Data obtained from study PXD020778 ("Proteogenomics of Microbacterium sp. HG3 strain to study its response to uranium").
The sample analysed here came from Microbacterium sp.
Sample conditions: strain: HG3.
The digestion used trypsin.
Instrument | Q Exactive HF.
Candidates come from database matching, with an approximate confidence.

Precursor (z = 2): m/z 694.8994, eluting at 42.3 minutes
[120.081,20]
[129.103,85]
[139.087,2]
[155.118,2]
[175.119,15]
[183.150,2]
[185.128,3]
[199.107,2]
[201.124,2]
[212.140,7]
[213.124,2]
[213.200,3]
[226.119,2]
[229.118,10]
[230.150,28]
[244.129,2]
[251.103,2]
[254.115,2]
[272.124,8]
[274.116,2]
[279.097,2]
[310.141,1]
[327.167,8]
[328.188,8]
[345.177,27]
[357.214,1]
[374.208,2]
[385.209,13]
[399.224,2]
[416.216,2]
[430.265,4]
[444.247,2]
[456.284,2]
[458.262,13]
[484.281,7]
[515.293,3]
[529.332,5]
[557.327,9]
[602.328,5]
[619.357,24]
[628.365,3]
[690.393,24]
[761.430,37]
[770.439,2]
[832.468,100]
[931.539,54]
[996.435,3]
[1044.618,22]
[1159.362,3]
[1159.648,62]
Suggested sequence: TKDLVAAAPYLAR (very strong, 99%)
Mass error: +1.4 ppm | Explained intensity: 74% | Bond coverage: 8 of 12 | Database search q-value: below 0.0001 | Neutral mass: 1387.784 Da
Ions assigned: 175.119 [y1 +R], 619.357 [y5], 690.393 [y6 +A], 761.430 [y7 +A], 832.468 [y8 +A], 931.539 [y9 +V], 1044.618 [y10 +L], 1159.648 [y11 +D], 230.150 [b2 +TK], 345.177 [b3 +D], 458.262 [b4 +L], 557.327 [b5 +V], 628.365 [b6 +A], 770.439 [b8 +AA], 602.328 [y5-NH3], 212.140 [b2-H2O], 213.124 [b2-NH3], 327.167 [b3-H2O], 430.265 [a4], 529.332 [a5], 185.128 [internal LA], 201.124 [internal DL-CO], 229.118 [internal DL], 244.129 [internal KD], 328.188 [internal DLV], 357.214 [internal KDL], 374.208 [internal PYL], 399.224 [internal DLVA], 456.284 [internal KDLV]